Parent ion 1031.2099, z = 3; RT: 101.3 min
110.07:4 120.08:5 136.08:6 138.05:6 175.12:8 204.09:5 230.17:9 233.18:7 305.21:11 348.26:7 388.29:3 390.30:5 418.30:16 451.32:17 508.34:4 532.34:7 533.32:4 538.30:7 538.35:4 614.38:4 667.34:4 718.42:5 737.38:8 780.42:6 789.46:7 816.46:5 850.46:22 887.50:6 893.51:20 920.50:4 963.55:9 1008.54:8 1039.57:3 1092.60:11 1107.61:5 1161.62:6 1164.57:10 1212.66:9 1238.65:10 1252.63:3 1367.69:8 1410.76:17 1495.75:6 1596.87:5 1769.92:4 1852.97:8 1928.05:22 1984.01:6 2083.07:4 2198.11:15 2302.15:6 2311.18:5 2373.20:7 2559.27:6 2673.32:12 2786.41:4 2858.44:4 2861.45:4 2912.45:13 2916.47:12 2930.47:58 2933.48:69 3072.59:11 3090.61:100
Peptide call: [TMTpro]-INWAMEDK[TMTpro]QEMVDIIETVYR, confident
Elemental formula: C125[13C]14H221N29[15N]4O41S2 | Backbone bonds with an ion: 16 of 19 | Protein match: N-terminal amino-acid N(alpha)-acetyltransferase NatA (Txnl4a, A0ABK0LCJ6) | Protein positions: 180-199 | Residues the ladder does not order: E6-D7, T17-Y19
Peak annotations: y13+ = 1928.05, y7+ = 893.51, b1+ = 418.30, whole tag = 305.21, y10+ = 1238.65, b7+ = 1164.57, y1+ = 175.12, y8+ = 1008.54, y11+ = 1367.69, b4+ = 789.46, b2+ = 532.34, y4+ = 538.30, y6+ = 780.42, Imm-Y = 136.08, y12+ = 1495.75, b3+ = 718.42, y9+ = 1107.61, b8+ = 1596.87, a1+ = 390.30, y5+ = 667.34, b5+ = 920.50

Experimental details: The specimen is from Rattus norvegicus. The sample: material: hippocampus; time: aged (70 weeks old at start); tmt mix: ethanol gavage and water gavage rats; fraction: 6. The sample was digested using trypsin. Instrument for these spectra: Q Exactive HF.